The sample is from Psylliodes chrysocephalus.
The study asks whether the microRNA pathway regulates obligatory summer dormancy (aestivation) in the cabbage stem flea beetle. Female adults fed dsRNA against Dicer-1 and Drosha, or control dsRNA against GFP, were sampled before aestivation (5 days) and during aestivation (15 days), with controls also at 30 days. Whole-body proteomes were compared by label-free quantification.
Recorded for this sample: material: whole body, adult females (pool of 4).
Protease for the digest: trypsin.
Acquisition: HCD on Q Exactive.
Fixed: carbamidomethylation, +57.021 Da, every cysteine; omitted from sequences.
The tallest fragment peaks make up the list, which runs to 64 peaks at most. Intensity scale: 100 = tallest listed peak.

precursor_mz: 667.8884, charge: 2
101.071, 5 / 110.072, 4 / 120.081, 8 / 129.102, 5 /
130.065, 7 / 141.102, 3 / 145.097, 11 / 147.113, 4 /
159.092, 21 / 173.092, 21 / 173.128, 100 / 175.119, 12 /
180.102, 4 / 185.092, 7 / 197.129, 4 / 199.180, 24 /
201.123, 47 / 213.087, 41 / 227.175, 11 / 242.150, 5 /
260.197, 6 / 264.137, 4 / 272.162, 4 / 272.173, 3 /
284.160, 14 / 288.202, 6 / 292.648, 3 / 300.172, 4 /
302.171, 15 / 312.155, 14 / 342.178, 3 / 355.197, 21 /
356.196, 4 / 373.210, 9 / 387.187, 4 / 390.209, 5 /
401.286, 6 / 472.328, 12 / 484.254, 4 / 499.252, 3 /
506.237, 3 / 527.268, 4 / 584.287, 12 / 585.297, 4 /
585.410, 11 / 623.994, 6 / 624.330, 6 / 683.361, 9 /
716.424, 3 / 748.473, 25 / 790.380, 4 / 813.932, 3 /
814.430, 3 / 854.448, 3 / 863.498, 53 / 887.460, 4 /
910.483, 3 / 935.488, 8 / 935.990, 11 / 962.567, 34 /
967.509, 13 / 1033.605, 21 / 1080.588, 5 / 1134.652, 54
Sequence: TVTAVDYLAIIR
ID confidence: almost certain, 99%
Mods: none
Molecular formula: C61H103N15O18
Error: +1.3 ppm
Backbone bonds with an ion: 10 of 11
Protein match: alpha-glucosidase (PSYICH_LOCUS2102, A0A9P0CI95)
Location: 498-509
Fragment ions:
101.071, 5 "?" / 110.072, 4 "?" / 120.081, 8 "?" / 129.102, 5 "?" /
130.065, 7 "?" / 141.102, 3 "?" / 145.097, 11 "internal TA-28" / 147.113, 4 "?" /
159.092, 21 "?" / 173.092, 21 "internal TA" / 173.128, 100 "a2" / 175.119, 12 "y1" /
180.102, 4 "?" / 185.092, 7 "?" / 197.129, 4 "?" / 199.180, 24 "internal II-28" /
201.123, 47 "b2" / 213.087, 41 "?" / 227.175, 11 "internal II" / 242.150, 5 "?" /
260.197, 6 "?" / 264.137, 4 "?" / 272.162, 4 "internal VTA" / 272.173, 3 "?" /
284.160, 14 "b3-18" / 288.202, 6 "y2" / 292.648, 3 "?" / 300.172, 4 "?" /
302.171, 15 "b3" / 312.155, 14 "?" / 342.178, 3 "?" / 355.197, 21 "b4-18" /
356.196, 4 "?" / 373.210, 9 "b4" / 387.187, 4 "internal TAVD" / 390.209, 5 "?" /
401.286, 6 "y3" / 472.328, 12 "y4" / 484.254, 4 "?" / 499.252, 3 "?" /
506.237, 3 "?" / 527.268, 4 "?" / 584.287, 12 "?" / 585.297, 4 "?" /
585.410, 11 "y5" / 623.994, 6 "?" / 624.330, 6 "?" / 683.361, 9 "?" /
716.424, 3 "?" / 748.473, 25 "y6" / 790.380, 4 "?" / 813.932, 3 "?" /
814.430, 3 "?" / 854.448, 3 "?" / 863.498, 53 "y7" / 887.460, 4 "?" /
910.483, 3 "?" / 935.488, 8 "?" / 935.990, 11 "?" / 962.567, 34 "y8" /
967.509, 13 "?" / 1033.605, 21 "y9" / 1080.588, 5 "?" / 1134.652, 54 "y10"